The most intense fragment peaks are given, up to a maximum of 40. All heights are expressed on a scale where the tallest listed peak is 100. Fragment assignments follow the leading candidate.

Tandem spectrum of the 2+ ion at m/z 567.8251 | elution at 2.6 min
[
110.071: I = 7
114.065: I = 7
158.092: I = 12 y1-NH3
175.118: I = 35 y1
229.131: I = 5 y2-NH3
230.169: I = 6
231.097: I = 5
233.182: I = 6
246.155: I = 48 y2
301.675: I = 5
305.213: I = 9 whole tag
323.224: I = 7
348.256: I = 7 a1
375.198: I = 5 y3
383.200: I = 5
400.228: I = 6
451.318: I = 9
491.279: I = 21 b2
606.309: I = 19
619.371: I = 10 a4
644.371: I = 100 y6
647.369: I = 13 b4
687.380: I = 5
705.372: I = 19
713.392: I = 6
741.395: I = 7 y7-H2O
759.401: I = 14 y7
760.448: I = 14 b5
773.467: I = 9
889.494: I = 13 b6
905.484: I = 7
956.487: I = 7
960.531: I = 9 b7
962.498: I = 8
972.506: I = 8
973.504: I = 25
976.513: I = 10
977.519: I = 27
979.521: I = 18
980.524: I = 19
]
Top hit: [TMTpro]-AN[Deamidated]GVLEAR (very strong, 99%)
Mods: a TMTpro tag on the N-terminus and deamidation on N2 | Calculated mass: 1133.6365 Da | Precursor mass error: -0.8 ppm | Explained intensity: 56% | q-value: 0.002 | Protein: Choline transporter-like protein 2 (SLC44A2, Q8IWA5) | Position in protein: 211-218 | Species: Homo sapiens | Observed mass: 1133.636 Da | Stretches of unproven order: G3-V4

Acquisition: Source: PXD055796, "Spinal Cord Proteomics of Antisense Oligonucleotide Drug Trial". The sample material stems from Homo sapiens. Digested with trypsin. MS/MS on Orbitrap Astral, fragmentation by HCD.